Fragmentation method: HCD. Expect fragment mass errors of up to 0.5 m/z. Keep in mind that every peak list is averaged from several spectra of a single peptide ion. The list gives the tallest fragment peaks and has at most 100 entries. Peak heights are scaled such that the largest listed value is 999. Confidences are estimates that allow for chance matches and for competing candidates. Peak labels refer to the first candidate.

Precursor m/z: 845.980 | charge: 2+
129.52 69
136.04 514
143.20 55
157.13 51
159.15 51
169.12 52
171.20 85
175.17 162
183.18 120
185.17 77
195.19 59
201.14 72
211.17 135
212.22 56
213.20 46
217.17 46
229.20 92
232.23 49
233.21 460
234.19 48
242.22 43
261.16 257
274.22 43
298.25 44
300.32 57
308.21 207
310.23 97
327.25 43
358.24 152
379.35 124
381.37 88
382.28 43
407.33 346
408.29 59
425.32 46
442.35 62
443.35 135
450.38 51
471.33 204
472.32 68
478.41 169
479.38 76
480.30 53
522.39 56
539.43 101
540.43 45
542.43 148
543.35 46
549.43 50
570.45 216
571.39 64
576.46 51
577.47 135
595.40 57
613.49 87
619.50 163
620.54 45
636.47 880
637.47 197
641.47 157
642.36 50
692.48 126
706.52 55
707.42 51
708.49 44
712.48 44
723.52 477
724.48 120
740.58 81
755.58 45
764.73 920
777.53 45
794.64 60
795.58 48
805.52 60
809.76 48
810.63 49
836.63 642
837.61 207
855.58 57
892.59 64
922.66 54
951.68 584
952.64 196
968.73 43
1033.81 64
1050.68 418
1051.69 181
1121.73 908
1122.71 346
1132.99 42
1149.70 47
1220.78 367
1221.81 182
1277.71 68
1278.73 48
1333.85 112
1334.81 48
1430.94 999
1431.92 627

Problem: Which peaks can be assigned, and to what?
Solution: 175.17 y1 | 274.22 y2 | 442.35 y4 | 539.43 y5 | 636.47 y6 | 723.52 y7 | 836.63 y8 | 951.68 y9 | 1050.68 y10 | 1121.73 y11 | 1220.78 y12 | 1333.85 y13 | 1430.94 y14 | 764.73 y15(2+) | 261.16 b2 | 358.24 b3 | 471.33 b4 | 570.45 b5 | 641.47 b6 | 740.58 b7 | 855.58 b8 | 968.73 b9 | 157.13 y1-18 | 327.25 y3-18 | 425.32 y4-17 | 522.39 y5-17 | 619.50 y6-17 | 706.52 y7-17 | 233.21 a2 | 443.35 a4 | 542.43 a5 | 613.49 a6 | 712.48 a7 | 472.32 b4 M+1 | 540.43 y5 M+1 | 571.39 b5 M+1 | 620.54 y6-17 M+1 | 637.47 y6 M+1 | 642.36 b6 M+1 | 724.48 y7 M+1 | 837.61 y8 M+1 | 952.64 y9 M+1 | 1051.69 y10 M+1 | 1122.71 y11 M+1 | 1221.81 y12 M+1 | 1334.81 y13 M+1 | 1431.92 y14 M+1

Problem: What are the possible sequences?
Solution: {"YPPLVAVDLSPPPAVR": "near certain, 99%"}

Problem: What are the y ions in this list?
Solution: y1, y2, y4, y5, y6, y7, y8, y9, y10, y11, y12, y13, y14 and y15.

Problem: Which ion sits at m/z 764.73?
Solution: Ion: y15(2+). m/z: 764.73. Corresponds to the last 15 residues (PPLVAVDLSPPPAVR), charge 2+.